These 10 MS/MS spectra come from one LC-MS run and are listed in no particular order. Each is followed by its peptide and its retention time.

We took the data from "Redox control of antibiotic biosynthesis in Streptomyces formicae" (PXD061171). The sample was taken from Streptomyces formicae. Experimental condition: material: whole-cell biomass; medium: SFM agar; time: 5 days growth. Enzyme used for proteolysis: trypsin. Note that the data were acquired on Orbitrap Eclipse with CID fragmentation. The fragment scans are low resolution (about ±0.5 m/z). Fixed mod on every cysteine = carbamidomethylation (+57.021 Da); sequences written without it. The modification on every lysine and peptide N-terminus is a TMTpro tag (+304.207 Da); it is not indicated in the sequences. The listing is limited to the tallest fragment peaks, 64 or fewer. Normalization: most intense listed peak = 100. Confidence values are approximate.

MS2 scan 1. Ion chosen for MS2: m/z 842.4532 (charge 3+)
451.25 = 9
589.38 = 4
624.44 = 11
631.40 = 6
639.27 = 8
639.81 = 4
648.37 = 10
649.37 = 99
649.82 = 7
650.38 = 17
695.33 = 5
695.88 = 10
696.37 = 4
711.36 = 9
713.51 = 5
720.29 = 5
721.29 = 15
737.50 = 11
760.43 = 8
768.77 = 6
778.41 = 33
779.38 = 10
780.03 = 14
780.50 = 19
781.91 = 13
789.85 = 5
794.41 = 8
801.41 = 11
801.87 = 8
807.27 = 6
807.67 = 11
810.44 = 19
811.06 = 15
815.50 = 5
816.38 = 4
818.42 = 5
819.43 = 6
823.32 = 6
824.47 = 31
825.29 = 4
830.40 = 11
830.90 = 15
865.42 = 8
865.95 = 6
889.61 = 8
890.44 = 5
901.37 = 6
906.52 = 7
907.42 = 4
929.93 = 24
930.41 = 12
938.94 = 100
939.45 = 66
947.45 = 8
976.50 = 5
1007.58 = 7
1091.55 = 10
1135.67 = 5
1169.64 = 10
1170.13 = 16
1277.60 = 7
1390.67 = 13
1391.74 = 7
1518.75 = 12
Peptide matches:
  NGLTGAASDWLQTQEPTK - 0.99
What each peak is: 451.25 is y1, 649.37 is y3, 778.41 is y4, 906.52 is y5, 1007.58 is y6, 1135.67 is y7, 589.38 is b3, 818.42 is b6, 889.61 is b7, 976.50 is b8, 1091.55 is b9, 1277.60 is b10, 639.27 is b10++, 1390.67 is b11, 695.88 is b11++, 1518.75 is b12, 938.94 is b15++, 631.40 is y3-H2O, 865.42 is b14-H2O++, 929.93 is b15-H2O++, 801.41 is b6-NH3 or b13-H2O++, 779.38 is y4 M+1, 890.44 is b7 M+1, 907.42 is y5 M+1, 1391.74 is b11 M+1
Recorded at 79.2 min

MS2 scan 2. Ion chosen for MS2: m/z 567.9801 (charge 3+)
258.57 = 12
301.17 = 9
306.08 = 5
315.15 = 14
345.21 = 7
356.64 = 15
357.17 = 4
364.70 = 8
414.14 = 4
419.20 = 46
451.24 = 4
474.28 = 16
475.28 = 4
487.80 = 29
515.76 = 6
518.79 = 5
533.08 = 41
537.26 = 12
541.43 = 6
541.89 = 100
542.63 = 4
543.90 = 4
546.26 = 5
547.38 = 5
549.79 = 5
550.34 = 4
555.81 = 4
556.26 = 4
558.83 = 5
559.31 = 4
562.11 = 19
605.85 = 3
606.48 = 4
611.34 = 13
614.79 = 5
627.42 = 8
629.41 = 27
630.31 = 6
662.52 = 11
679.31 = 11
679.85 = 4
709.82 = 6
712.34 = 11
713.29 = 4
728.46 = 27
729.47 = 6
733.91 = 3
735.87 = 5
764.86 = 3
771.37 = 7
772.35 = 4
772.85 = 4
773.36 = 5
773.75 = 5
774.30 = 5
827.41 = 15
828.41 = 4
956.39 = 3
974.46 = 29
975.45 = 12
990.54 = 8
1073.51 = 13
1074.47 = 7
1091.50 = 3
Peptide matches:
  NPLVFDTHELGR - 0.99
What each peak is: 345.21 is y3, 474.28 is y4, 611.34 is y5, 712.34 is y6, 356.64 is y6++, 827.41 is y7, 414.14 is y7++, 974.46 is y8, 487.80 is y8++, 1073.51 is y9, 419.20 is b1, 629.41 is b3, 315.15 is b3++, 728.46 is b4, 990.54 is b6, 1091.50 is b7, 546.26 is b7++, 614.79 is b8++, 679.31 is b9++, 735.87 is b10++, 537.26 is y9++ or b7-H2O++, 562.11 is parent-H2O+++, 475.28 is y4 M+1, 630.31 is b3 M+1, 713.29 is y6 M+1, 729.47 is b4 M+1, 828.41 is y7 M+1, 975.45 is y8 M+1, 1074.47 is y9 M+1
Recorded at 70.6 min

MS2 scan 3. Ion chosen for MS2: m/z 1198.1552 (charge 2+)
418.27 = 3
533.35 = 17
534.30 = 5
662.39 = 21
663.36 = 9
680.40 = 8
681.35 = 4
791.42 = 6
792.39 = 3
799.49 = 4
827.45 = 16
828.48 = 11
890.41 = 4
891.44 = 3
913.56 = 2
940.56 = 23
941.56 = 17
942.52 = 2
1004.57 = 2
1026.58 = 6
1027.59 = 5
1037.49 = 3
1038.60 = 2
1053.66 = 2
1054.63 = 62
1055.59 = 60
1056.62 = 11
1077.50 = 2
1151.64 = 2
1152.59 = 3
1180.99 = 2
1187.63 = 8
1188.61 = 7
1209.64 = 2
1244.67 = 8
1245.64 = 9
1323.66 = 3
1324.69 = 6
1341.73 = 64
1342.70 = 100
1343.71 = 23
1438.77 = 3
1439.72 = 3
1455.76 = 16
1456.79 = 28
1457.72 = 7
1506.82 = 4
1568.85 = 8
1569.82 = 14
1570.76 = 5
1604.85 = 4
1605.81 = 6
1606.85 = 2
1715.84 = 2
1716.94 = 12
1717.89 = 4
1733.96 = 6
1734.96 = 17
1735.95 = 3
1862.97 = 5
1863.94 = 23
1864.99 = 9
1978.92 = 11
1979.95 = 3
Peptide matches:
  LDFFLNPGPSLVEPAFATR - 0.99
What each peak is: 791.42 is y7, 890.41 is y8, 1187.63 is y11, 1244.67 is y12, 1341.73 is y13, 1455.76 is y14, 1568.85 is y15, 1862.97 is y17, 418.27 is b1, 533.35 is b2, 680.40 is b3, 827.45 is b4, 940.56 is b5, 1054.63 is b6, 1151.64 is b7, 1604.85 is b12, 1733.96 is b13, 1323.66 is y13-H2O, 1324.69 is y13-NH3, 1438.77 is y14-NH3, 1037.49 is b6-NH3, 1716.94 is b13-NH3, 799.49 is a4, 1026.58 is a6, 662.39 is y6 or b3-H2O, 534.30 is b2 M+1, 681.35 is b3 M+1, 792.39 is y7 M+1, 828.48 is b4 M+1, 891.44 is y8 M+1, 941.56 is b5 M+1, 1439.72 is y14-NH3 M+1, 1717.89 is b13-NH3 M+1
Recorded at 104.9 min

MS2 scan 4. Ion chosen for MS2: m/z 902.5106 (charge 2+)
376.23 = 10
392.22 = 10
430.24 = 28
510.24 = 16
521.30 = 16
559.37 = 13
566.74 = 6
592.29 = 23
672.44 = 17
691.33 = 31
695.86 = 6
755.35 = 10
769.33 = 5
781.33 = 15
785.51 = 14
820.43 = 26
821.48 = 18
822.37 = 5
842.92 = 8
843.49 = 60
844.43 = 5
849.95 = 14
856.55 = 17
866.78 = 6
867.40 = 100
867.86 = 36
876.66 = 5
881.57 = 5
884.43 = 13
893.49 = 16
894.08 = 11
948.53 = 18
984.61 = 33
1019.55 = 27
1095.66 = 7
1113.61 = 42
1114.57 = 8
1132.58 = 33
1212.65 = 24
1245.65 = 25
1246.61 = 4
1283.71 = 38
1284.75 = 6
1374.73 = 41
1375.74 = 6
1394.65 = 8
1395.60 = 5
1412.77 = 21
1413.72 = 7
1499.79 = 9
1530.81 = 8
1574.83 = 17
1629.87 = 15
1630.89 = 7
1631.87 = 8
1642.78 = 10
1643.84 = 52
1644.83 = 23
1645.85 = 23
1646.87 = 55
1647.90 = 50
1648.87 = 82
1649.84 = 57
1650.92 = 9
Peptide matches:
  SEAVEQAIIEGVVR - 0.99
What each peak is: 430.24 is y4, 559.37 is y5, 672.44 is y6, 785.51 is y7, 856.55 is y8, 984.61 is y9, 1113.61 is y10, 1212.65 is y11, 1283.71 is y12, 1412.77 is y13, 392.22 is b1, 521.30 is b2, 592.29 is b3, 691.33 is b4, 820.43 is b5, 948.53 is b6, 1019.55 is b7, 1132.58 is b8, 1245.65 is b9, 1374.73 is b10, 1530.81 is b12, 1629.87 is b13, 1095.66 is y10-H2O, 1394.65 is y13-H2O, 893.49 is parent-H2O++, 821.48 is b5 M+1, 1246.61 is b9 M+1, 1284.75 is y12 M+1, 1375.74 is b10 M+1, 1395.60 is y13-H2O M+1, 1630.89 is b13 M+1
Recorded at 86.6 min

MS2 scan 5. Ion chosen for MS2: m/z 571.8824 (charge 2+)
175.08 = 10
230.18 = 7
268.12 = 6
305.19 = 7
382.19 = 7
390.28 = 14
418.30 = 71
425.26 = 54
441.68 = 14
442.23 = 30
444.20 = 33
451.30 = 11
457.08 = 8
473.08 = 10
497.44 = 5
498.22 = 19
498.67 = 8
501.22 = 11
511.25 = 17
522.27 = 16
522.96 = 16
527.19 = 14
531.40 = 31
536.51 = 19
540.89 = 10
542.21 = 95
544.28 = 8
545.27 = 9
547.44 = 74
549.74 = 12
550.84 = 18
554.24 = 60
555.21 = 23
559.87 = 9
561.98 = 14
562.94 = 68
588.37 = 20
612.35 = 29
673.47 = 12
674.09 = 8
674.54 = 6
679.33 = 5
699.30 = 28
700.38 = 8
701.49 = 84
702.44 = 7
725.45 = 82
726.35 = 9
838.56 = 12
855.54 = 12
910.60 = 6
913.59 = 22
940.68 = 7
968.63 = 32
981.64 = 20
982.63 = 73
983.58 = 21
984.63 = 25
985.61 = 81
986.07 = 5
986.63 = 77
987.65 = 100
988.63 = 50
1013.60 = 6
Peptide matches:
  ILGLPGLR - 0.99
What each peak is: 175.08 is y1, 442.23 is y4, 612.35 is y6, 725.45 is y7, 418.30 is b1, 531.40 is b2, 588.37 is b3, 701.49 is b4, 855.54 is b6, 968.63 is b7, 390.28 is a1, 673.47 is a4, 940.68 is a7, 562.94 is parent-H2O++, 702.44 is b4 M+1, 726.35 is y7 M+1
Recorded at 86.9 min

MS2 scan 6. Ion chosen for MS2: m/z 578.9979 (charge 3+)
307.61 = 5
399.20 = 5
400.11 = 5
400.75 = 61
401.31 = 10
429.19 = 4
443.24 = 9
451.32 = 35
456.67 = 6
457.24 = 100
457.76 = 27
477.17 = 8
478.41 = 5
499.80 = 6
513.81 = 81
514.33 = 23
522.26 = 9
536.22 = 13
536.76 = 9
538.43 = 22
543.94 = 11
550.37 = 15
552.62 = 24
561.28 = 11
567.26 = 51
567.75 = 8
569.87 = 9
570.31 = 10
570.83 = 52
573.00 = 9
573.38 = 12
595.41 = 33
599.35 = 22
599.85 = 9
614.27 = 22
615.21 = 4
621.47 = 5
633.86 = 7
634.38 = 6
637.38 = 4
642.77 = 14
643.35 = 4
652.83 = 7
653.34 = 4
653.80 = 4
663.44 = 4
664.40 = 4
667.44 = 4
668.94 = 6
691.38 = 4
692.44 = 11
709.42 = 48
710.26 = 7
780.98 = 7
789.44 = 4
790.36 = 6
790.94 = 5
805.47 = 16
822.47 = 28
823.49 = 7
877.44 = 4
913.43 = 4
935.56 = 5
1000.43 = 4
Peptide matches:
  GDHWLLNGSK - 0.99
What each peak is: 451.32 is y1, 538.43 is y2, 595.41 is y3, 709.42 is y4, 822.47 is y5, 935.56 is y6, 561.28 is y7++, 477.17 is b2, 614.27 is b3, 400.75 is b4++, 913.43 is b5, 457.24 is b5++, 513.81 is b6++, 570.83 is b7++, 599.35 is b8++, 642.77 is b9++, 691.38 is y4-H2O, 692.44 is y4-NH3, 805.47 is y5-NH3, 573.38 is parent-H2O+++, 615.21 is b3 M+1, 710.26 is y4 M+1, 823.49 is y5 M+1
Recorded at 66.1 min

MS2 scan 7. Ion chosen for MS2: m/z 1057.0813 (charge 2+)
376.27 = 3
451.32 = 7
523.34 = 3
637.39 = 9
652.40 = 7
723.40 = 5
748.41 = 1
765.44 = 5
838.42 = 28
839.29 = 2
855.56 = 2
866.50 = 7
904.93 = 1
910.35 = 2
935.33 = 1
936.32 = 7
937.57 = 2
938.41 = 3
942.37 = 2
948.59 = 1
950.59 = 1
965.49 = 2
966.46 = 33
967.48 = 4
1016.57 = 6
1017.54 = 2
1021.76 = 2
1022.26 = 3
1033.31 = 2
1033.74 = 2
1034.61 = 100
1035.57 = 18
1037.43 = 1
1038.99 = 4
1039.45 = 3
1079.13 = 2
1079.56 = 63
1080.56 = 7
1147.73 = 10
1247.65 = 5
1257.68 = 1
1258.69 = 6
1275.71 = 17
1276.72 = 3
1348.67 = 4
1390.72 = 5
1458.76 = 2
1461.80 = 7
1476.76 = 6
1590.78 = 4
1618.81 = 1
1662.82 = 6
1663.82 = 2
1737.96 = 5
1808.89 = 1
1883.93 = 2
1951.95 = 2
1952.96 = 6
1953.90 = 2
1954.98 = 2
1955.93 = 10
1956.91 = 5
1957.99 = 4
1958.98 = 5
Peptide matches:
  AFEADQIPATQWK - 0.99
What each peak is: 451.32 is y1, 637.39 is y2, 765.44 is y3, 866.50 is y4, 937.57 is y5, 1034.61 is y6, 1147.73 is y7, 1275.71 is y8, 1390.72 is y9, 1461.80 is y10, 1590.78 is y11, 1737.96 is y12, 376.27 is b1, 523.34 is b2, 652.40 is b3, 723.40 is b4, 838.42 is b5, 966.46 is b6, 1079.56 is b7, 1247.65 is b9, 1348.67 is b10, 1476.76 is b11, 1662.82 is b12, 748.41 is y3-NH3, 1016.57 is y6-H2O, 1257.68 is y8-H2O, 1258.69 is y8-NH3, 1458.76 is b11-H2O, 938.41 is a6, 839.29 is b5 M+1, 967.48 is b6 M+1, 1035.57 is y6 M+1, 1080.56 is b7 M+1, 1276.72 is y8 M+1, 1663.82 is b12 M+1
Recorded at 78.9 min

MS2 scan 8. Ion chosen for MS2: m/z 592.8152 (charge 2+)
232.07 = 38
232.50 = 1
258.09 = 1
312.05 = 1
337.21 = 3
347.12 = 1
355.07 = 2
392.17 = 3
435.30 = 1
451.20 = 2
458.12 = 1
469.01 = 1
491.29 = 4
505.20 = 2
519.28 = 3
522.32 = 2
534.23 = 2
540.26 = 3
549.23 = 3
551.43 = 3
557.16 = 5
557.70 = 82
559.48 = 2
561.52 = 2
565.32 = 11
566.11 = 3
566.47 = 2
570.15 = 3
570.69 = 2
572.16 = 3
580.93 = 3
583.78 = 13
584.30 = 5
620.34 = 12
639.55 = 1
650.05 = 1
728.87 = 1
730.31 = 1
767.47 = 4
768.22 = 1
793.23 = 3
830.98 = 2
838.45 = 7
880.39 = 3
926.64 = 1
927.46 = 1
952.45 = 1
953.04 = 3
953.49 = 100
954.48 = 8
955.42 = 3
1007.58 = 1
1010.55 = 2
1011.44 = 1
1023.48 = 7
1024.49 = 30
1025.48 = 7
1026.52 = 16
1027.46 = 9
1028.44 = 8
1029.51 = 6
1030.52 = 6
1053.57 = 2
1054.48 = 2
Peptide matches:
  SVEFADGR - 0.99
What each peak is: 232.07 is y2, 347.12 is y3, 565.32 is y5, 392.17 is b1, 491.29 is b2, 620.34 is b3, 767.47 is b4, 838.45 is b5, 953.49 is b6, 1010.55 is b7, 583.78 is parent-H2O++, 954.48 is b6 M+1, 1011.44 is b7 M+1
Recorded at 49.8 min

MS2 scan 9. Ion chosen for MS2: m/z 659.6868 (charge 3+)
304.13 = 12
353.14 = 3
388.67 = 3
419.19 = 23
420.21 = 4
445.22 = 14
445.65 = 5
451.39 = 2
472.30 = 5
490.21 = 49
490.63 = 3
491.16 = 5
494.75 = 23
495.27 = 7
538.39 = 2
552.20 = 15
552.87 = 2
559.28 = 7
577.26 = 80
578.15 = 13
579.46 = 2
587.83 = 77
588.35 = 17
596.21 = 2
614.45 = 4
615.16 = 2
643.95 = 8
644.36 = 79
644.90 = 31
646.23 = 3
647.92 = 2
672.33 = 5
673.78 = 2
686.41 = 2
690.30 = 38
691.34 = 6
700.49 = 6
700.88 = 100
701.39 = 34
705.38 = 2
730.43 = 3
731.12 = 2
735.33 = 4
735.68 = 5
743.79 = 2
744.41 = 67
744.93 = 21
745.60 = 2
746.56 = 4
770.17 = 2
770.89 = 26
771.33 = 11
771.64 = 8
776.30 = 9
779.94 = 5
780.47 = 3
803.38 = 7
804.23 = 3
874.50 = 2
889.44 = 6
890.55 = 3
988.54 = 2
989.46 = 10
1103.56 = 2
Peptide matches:
  GEDVALVDALLSADER - 0.99
What each peak is: 304.13 is y2, 419.19 is y3, 490.21 is y4, 577.26 is y5, 690.30 is y6, 803.38 is y7, 874.50 is y8, 989.46 is y9, 495.27 is y9++, 743.79 is y14++, 705.38 is b4, 776.30 is b5, 889.44 is b6, 445.22 is b6++, 988.54 is b7, 1103.56 is b8, 552.20 is b8++, 587.83 is b9++, 644.36 is b10++, 700.88 is b11++, 779.94 is b13++, 559.28 is y5-H2O, 672.33 is y6-H2O, 770.89 is b13-H2O++, 420.21 is y3 M+1, 578.15 is y5 M+1, 691.34 is y6 M+1, 804.23 is y7 M+1, 890.55 is b6 M+1
Recorded at 96.5 min

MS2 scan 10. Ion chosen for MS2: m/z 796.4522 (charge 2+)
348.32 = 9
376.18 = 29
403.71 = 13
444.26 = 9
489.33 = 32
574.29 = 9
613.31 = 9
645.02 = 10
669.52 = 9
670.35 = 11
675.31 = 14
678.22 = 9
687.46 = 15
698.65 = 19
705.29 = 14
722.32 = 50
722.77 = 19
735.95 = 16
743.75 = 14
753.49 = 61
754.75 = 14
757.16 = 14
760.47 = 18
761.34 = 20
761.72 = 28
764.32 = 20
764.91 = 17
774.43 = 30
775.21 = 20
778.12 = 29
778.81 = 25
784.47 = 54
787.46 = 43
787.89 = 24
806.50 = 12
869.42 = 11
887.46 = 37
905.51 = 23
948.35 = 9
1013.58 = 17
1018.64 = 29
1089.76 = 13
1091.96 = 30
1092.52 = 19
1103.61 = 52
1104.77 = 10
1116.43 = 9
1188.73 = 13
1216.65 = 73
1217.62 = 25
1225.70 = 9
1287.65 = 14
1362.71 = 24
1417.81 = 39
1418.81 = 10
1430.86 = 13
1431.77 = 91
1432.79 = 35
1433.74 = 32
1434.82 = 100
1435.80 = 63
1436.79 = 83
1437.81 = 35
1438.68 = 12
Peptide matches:
  ALSETVLAQAER - 0.99
What each peak is: 574.29 is y5, 887.46 is y8, 444.26 is y8++, 1103.61 is y10, 1216.65 is y11, 376.18 is b1, 489.33 is b2, 705.29 is b4, 806.50 is b5, 905.51 is b6, 1018.64 is b7, 1089.76 is b8, 1417.81 is b11, 670.35 is y6-NH3, 348.32 is a1, 687.46 is y6 or b4-H2O, 787.46 is parent-H2O++, 1104.77 is y10 M+1, 1418.81 is b11 M+1
Recorded at 70.4 min